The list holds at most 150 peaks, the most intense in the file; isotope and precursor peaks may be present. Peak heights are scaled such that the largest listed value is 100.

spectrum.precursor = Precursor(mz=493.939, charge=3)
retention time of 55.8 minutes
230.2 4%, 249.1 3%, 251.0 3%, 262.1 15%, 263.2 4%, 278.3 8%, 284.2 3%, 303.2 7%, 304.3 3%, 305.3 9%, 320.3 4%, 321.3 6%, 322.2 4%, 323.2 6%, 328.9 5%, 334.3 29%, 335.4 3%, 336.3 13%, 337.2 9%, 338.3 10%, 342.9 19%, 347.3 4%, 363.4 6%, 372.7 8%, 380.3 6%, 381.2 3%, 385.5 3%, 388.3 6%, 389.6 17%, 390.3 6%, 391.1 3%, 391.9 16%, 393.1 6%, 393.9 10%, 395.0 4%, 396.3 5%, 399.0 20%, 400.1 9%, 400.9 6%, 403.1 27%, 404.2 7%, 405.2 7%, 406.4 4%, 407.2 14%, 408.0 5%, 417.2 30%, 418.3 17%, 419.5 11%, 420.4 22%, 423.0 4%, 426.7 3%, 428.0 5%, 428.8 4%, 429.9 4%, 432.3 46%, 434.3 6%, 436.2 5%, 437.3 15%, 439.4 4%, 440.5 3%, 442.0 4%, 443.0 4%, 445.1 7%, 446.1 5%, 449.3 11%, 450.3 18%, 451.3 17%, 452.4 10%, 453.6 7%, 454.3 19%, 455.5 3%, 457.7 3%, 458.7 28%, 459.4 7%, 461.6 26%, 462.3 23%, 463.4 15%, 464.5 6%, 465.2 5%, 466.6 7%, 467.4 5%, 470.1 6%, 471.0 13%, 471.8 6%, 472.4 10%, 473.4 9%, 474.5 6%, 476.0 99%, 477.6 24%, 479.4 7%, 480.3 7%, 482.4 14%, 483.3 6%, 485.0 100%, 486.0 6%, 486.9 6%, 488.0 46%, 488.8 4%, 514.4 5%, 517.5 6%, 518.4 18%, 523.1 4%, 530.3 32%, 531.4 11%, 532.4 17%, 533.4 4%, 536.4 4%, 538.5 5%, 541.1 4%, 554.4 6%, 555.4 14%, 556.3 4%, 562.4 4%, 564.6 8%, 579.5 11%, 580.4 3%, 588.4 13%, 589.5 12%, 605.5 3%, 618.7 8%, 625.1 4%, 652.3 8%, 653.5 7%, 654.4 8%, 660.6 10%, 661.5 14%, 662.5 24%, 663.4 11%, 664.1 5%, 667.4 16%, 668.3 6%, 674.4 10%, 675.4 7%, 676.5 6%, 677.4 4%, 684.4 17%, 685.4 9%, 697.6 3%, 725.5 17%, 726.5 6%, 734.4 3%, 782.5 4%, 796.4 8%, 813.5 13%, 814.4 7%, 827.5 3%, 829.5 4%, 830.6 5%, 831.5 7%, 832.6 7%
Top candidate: [TMTpro]-LHEEHINAGR
Assignment confidence: near certain
Modifications: a TMTpro tag on the N-terminus
Chemical formula: C57[13C]7H103N19[15N]2O19
Calculated mass: 1478.7915 Da
Backbone bonds with an ion: 6 of 9
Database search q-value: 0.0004
From protein: Syntaxin-17 (STX17, P56962)
Location: 51-60
Protein's organism: Homo sapiens
Residues whose order the peaks leave open: L1-H2, A8-R10
Marked peaks: b5^2 = 476.0, parent-H2O^3 = 488.0, y5 = 530.3, y4 = 417.2, y6^2 = 334.3, y7^2 = 399.0, b3^2 = 342.9, b3 = 684.4, y6 = 667.4, b2 = 555.4, b4 = 813.5, y5 iso1 = 531.4, b3 iso1 = 685.4, y7 = 796.4, y3 = 303.2, b4 iso1 = 814.4, y6 iso1 = 668.3, b2 iso1 = 556.3

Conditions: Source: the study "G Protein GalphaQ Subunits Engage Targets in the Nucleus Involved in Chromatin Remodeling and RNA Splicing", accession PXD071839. The material is from Homo sapiens. Recorded for this sample: strain: HEK293A; material: cells; extract: streptavidin pulldown of biotinylated proteins; multiplexed conditions: Galphaq(Q209L)-TurboID, Galphaq(wild type)-TurboID, TurboID-CaaX control. Digested with trypsin. Run on Orbitrap Fusion, fragmented with CID. Low-resolution MS/MS; allow 0.5 m/z on fragment masses.